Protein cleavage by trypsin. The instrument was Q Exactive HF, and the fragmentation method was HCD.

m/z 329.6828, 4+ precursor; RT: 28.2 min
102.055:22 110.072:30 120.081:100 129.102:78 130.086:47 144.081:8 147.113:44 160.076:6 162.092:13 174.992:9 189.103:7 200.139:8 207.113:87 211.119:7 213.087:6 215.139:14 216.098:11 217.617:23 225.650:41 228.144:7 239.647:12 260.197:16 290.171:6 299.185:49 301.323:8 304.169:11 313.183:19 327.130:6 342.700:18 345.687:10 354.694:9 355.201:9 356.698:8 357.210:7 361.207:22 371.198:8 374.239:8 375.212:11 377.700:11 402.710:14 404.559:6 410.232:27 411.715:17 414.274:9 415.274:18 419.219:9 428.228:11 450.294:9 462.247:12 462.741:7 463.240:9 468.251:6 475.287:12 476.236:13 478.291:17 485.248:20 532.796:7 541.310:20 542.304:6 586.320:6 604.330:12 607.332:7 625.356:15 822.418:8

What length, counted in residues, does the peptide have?
11 residues.

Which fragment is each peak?
147.113,y1
260.197,y2
374.239,y3
475.287,y4
604.330,y5
371.198,y6(2+)
541.310,y9(2+)
361.207,y9(3+)
410.232,y10(3+)
462.247,b4
356.698,b6(2+)
129.102,y1-H2O
130.086,y1-NH3
357.210,y3-NH3
586.320,y5-H2O
532.796,y9-NH3(2+)
462.741,b8-H2O(2+)
207.113,a2
216.098,internal TN
228.144,internal AR
375.212,internal FAR
478.291,internal ARIH
102.055,E immonium
110.072,H immonium
120.081,F immonium

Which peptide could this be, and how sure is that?
1. SFARIHETNLK [0.99]

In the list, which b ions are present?
b4 and b6.

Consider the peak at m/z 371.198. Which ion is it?
Identity of m/z 371.198: y6(2+) - the last 6 residues (HETNLK), charge 2+.

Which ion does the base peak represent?
m/z 120.081 is assigned as F immonium, that is, the immonium ion of phenylalanine.

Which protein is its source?
Aconitate hydratase, mitochondrial (Aco2, Q99KI0), residues 690 to 700.